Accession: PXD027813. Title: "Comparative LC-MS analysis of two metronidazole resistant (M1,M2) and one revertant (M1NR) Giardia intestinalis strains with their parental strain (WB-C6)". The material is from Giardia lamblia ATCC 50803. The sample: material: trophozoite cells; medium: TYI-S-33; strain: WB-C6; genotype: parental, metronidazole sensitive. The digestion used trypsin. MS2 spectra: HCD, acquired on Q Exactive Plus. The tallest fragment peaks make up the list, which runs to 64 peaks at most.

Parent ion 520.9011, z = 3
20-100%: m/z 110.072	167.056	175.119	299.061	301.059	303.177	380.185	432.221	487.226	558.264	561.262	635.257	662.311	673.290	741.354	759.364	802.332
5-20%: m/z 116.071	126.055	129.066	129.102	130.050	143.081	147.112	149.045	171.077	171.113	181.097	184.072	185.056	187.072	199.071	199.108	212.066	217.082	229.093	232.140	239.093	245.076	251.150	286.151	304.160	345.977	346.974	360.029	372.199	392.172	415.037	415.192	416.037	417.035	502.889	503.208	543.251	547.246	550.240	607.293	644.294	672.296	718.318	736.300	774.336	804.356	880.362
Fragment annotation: 175.119 y1, 303.177 y2, 432.221 y3, 561.262 y4, 662.311 y5, 759.364 y6, 380.185 y6 2+, 372.199 b3, 487.226 b4, 558.264 b5, 673.290 b6, 802.332 b7, 286.151 y2-NH3, 415.192 y3-NH3, 543.251 y4-H2O, 644.294 y5-H2O, 741.354 y6-H2O, 774.336 a7, 171.113 int(PT-CO), 181.097 int(PT-H2O), 187.072 int(DA), 199.108 int(PT), 217.082 int(DE-CO), 245.076 int(DE)
Best candidate: RSQDADEPTEEQR (very strong)
Modifications: none; Elemental formula: C60H97N21O28; Precursor error: +0.2 ppm; Bonds covered: 10 of 12; Protein match: Ubiquitin protein (GL50803_0015270, A8BD41); Location: 255-267; Organism: Giardia intestinalis; Termini: one end was not made by the enzyme; Residues whose order the peaks leave open: R1-Q3